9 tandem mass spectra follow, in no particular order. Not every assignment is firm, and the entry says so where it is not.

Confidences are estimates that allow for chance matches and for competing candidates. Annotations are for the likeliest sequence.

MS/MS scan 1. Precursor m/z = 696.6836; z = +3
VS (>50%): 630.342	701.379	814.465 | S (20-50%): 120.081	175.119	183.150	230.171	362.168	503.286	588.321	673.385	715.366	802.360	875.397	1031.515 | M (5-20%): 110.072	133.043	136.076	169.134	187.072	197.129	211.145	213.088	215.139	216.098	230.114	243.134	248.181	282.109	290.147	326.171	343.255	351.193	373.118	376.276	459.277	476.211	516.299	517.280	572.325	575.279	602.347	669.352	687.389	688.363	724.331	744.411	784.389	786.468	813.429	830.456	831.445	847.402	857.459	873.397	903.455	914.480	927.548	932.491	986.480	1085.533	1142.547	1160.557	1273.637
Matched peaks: 376.28: y1 | 903.46: y5 | 1031.52: y6 | 873.40: y13^2 | 343.26: b1 | 630.34: b4 | 701.38: b5 | 986.48: b7 | 1085.53: y7-NH3 | 602.35: a4 | 673.39: a5 | 133.04: C(cam) immonium | 230.17: whole tag
Possible sequences:
  [TMT6plex]-LDGDAERAQC[Carbamidomethyl]SS[Phospho]LK[TMT6plex] (low)
  [TMT6plex]-LDGDAERAQC[Carbamidomethyl]S[Phospho]SLK[TMT6plex] (very low)
The doubt is over which residue is modified.

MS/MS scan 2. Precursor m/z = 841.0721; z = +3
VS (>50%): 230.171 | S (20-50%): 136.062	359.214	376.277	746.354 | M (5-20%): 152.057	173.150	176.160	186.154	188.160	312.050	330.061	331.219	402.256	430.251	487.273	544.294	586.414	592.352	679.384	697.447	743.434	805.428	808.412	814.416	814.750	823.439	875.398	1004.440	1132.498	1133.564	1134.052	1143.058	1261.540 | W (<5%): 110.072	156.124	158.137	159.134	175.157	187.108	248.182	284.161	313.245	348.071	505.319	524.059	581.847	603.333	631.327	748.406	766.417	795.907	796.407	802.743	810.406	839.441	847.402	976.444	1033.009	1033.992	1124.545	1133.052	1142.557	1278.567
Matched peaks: 376.28: y1 | 505.32: y2 | 592.35: y3 | 679.38: y4 | 359.21: b1 | 430.25: b2 | 487.27: b3 | 544.29: b4 | 631.33: b5 | 746.35: b6 | 875.40: b7 | 1004.44: b8 | 1132.50: b9 | 1261.54: b10 | 748.41: y5-H3PO4 | 805.43: y6-H3PO4 | 581.85: y7-H3PO4^2 | 839.44: y11-H3PO4^2 | 1033.01: y16-H3PO4^2 | 331.22: a1 | 402.26: a2 | 603.33: a5 | 847.40: a7 | 976.44: a8 | 808.41: p-H3PO4^3 | 230.17: whole tag
Possible sequences:
  [TMT6plex]-EAGGSDEEQEK[TMT6plex]GS[Phospho]SSEK[TMT6plex] (fairly high)
  [TMT6plex]-EAGGSDEEQEK[TMT6plex]GSS[Phospho]SEK[TMT6plex] (very low)
The doubt is over which residue is modified.
Formula: C91[13C]12H169N23[15N]3O44P
Monoisotopic mass: 2520.1837 Da
Precursor mass error: +4.3 ppm
Residues whose order the peaks leave open: K11-S13

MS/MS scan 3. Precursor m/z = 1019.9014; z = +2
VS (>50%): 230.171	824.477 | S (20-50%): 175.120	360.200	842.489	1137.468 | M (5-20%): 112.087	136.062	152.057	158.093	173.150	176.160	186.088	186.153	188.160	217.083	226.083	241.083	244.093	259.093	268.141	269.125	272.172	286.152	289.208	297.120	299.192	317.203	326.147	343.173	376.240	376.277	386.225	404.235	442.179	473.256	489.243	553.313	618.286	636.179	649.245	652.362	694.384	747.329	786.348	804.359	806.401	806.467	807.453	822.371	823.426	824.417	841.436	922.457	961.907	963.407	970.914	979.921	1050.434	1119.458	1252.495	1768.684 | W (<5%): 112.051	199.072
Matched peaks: 175.12: y1 | 360.20: y3 | 489.24: y4 | 618.29: y5 | 747.33: y6 | 963.41: y8 | 1050.43: y9 | 1137.47: y10 | 1252.50: y11 | 317.20: b1 | 404.24: b2 | 158.09: y1-NH3 | 286.15: y2-NH3 | 343.17: y3-NH3 | 1119.46: y10-H2O | 386.23: b2-H2O | 473.26: b3-H3PO4 | 804.36: b6-H3PO4 | 289.21: a1 | 376.24: a2 | 970.91: p-H3PO4^2 | 112.09: R-NH3 immonium | 230.17: whole tag
Possible sequences:
  [TMT6plex]-SSS[Phospho]SEDSSSEEEEGQR (low)
  [TMT6plex]-SSSS[Phospho]EDSSSEEEEGQR (very low)
  [TMT6plex]-SS[Phospho]SSEDSSSEEEEGQR (very low)
The doubt is over which residue is modified.

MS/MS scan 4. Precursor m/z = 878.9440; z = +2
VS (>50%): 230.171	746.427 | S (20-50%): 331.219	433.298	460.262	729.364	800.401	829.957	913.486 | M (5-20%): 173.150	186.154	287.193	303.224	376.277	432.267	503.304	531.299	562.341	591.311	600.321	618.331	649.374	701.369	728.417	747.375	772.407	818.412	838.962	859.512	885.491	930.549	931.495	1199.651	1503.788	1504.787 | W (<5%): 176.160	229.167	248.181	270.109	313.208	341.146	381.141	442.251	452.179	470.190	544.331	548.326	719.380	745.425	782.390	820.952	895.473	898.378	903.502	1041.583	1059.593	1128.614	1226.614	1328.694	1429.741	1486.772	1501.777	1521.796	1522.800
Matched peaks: 376.28: y1 | 433.30: y2 | 562.34: y3 | 649.37: y4 | 746.43: y5 | 859.51: y6 | 930.55: y7 | 1059.59: y8 | 331.22: b1 | 460.26: b2 | 531.30: b3 | 898.38: b6 | 544.33: y3-H2O | 728.42: y5-H2O | 1041.58: y8-H2O | 1128.61: y9-H3PO4 | 1199.65: y10-H3PO4 | 1328.69: y11-H3PO4 | 442.25: b2-H2O | 600.32: b4-H3PO4 | 729.36: b5-H3PO4 | 800.40: b6-H3PO4 | 913.49: b7-H3PO4 | 303.22: a1 | 432.27: a2 | 503.30: a3 | 829.96: p-H3PO4^2 | 230.17: whole tag
Possible sequences:
  [TMT6plex]-TEAS[Phospho]EALPSEGK[TMT6plex] (high)
Formula: C66[13C]8H124N15[15N]2O29P
Monoisotopic mass: 1755.8698 Da
Precursor mass error: +2.1 ppm
Residues whose order the peaks leave open: none

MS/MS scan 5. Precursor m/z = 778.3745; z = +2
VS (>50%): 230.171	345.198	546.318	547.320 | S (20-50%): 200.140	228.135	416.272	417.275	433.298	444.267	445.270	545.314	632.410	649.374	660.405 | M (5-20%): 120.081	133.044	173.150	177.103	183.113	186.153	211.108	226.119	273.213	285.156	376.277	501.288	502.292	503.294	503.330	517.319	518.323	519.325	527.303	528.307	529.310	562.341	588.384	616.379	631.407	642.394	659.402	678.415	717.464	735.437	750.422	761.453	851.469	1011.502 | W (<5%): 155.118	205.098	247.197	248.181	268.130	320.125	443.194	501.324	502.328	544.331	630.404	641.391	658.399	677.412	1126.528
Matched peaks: 376.28: y1 | 345.20: b1 | 444.27: b2 | 545.31: b3 | 527.30: b3-H2O | 416.27: a2 | 517.32: a3 | 230.17: whole tag
Possible sequences:
  [TMT6plex]-DVTS[Phospho]TVTS[Phospho]K[TMT6plex] (very low)
  [TMT6plex]-DVTS[Phospho]TVT[Phospho]SK[TMT6plex] (very low)
  [TMT6plex]-DVTS[Phospho]T[Phospho]VTSK[TMT6plex] (very low)
  [TMT6plex]-DVTST[Phospho]VTS[Phospho]K[TMT6plex] (very low)
The doubt is over which residue is modified.

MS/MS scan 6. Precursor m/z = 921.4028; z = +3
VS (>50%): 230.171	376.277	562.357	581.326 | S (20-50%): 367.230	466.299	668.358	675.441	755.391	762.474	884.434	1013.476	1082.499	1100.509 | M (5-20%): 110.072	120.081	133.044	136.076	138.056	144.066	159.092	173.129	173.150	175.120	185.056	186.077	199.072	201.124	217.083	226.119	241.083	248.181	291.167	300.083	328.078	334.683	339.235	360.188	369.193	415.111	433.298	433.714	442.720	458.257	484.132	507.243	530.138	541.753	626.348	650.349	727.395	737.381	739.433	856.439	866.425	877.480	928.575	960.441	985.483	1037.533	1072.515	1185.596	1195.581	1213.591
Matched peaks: 376.28: y1 | 562.36: y2 | 675.44: y3 | 762.47: y4 | 1037.53: y6 | 367.23: b1 | 466.30: b2 | 581.33: b3 | 291.17: b3^2 | 668.36: b4 | 334.68: b4^2 | 755.39: b5 | 884.43: b6 | 442.72: b6^2 | 1013.48: b7 | 507.24: b7^2 | 1100.51: b8 | 1213.59: b9 | 650.35: b4-H2O | 737.38: b5-H2O | 369.19: b5-H2O^2 | 866.43: b6-H2O | 433.71: b6-H2O^2 | 1082.50: b8-H2O | 541.75: b8-H2O^2 | 1195.58: b9-H2O | 339.24: a1 | 727.40: a5 | 856.44: a6 | 985.48: a7 | 1072.52: a8 | 1185.60: a9 | 173.13: internal SL-CO | 199.07: internal SE-H2O | 201.12: internal SL | 217.08: internal SE | 110.07: H immonium | 133.04: C(cam) immonium | 159.09: W immonium | 230.17: whole tag
Possible sequences:
  [TMT6plex]-HVDSSEESLDS[Phospho]DDDC[Carbamidomethyl]SLWK[TMT6plex] (fairly high)
  [TMT6plex]-HVDSSEES[Phospho]LDSDDDC[Carbamidomethyl]SLWK[TMT6plex] (very low)
The doubt is over which residue is modified.
Formula: C106[13C]8H175N26[15N]2O47PS
Monoisotopic mass: 2761.1832 Da
Precursor mass error: +1.2 ppm
Residues whose order the peaks leave open: D10-D13, D14-C15

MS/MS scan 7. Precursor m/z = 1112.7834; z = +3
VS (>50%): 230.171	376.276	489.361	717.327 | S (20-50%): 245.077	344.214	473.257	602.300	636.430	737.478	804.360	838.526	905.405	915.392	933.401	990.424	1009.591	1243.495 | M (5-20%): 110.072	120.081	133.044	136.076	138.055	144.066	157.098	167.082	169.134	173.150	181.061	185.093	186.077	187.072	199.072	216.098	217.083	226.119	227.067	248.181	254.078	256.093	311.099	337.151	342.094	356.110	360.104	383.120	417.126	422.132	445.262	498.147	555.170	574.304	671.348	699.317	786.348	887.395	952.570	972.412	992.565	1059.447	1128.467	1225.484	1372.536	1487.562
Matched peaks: 376.28: y1 | 489.36: y2 | 636.43: y3 | 737.48: y4 | 838.53: y5 | 952.57: y6 | 1009.59: y7 | 344.21: b1 | 473.26: b2 | 602.30: b3 | 717.33: b4 | 804.36: b5 | 933.40: b6 | 990.42: b7 | 992.57: y7-NH3 | 699.32: b4-H2O | 786.35: b5-H2O | 915.39: b6-H2O | 972.41: b7-H2O | 1059.45: b8-H3PO4 | 445.26: a2 | 574.30: a3 | 905.41: a6 | 157.10: internal GV | 187.07: internal EG | 199.07: internal SE-H2O | 216.10: internal NT | 217.08: internal SE | 227.07: internal ED-H2O | 245.08: internal ED | 342.09: internal DED-H2O | 360.10: internal DED | 417.13: internal DEDG | 120.08: F immonium | 230.17: whole tag
Possible sequences:
  [TMT6plex]-NEEDSEGS[Phospho]S[Phospho]DEDEDEDGVGNTTFLK[TMT6plex] (high)
Formula: C123[13C]8H202N30[15N]2O65P2
Monoisotopic mass: 3335.3169 Da
Precursor mass error: +3.4 ppm
Residues whose order the peaks leave open: S8-V18

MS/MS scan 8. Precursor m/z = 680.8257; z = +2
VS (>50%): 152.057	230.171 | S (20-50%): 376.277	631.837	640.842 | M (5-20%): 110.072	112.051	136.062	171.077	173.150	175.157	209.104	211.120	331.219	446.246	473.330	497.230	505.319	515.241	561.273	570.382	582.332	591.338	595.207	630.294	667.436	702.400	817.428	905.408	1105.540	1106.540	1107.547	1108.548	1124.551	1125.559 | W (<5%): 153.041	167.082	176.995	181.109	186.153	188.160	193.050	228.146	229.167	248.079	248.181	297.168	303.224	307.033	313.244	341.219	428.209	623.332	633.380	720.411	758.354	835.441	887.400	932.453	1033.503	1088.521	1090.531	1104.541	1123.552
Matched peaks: 376.28: y1 | 505.32: y2 | 633.38: y3 | 331.22: b1 | 446.25: b2 | 561.27: b3 | 702.40: y4-H3PO4 | 817.43: y5-H3PO4 | 932.45: y6-H3PO4 | 630.29: b4-H3PO4 | 758.35: b5-H3PO4 | 887.40: b6-H3PO4 | 303.22: a1 | 631.84: p-H3PO4^2 | 230.17: whole tag
Possible sequences:
  [TMT6plex]-TDDS[Phospho]QEK[TMT6plex] (high)
Formula: C47[13C]8H92N11[15N]2O24P
Monoisotopic mass: 1359.6325 Da
Precursor mass error: +3.2 ppm
Residues whose order the peaks leave open: none

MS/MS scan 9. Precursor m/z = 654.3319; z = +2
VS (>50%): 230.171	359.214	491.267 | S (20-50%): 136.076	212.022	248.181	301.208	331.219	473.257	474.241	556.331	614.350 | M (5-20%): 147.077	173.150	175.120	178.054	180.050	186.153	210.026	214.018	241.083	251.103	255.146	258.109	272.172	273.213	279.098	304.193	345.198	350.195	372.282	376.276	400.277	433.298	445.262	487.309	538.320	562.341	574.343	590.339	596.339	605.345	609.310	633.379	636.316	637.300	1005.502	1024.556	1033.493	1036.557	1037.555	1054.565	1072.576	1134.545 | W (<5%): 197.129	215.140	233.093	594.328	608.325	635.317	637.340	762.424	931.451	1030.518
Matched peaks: 175.12: y1 | 272.17: y2 | 301.21: b1 | 400.28: b2 | 487.31: b3 | 255.15: y2-NH3 | 556.33: b4-H3PO4 | 931.45: b7-H2O | 273.21: a1 | 372.28: a2 | 605.35: p-H3PO4^2 | 230.17: whole tag
Possible sequences:
  [TMT6plex]-AVSS[Phospho]PPTSPR (low)
  [TMT6plex]-AVSSPPTS[Phospho]PR (very low)
  [TMT6plex]-AVSSPPT[Phospho]SPR (very low)
The doubt is over which residue is modified.

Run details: Taxon: Mus musculus.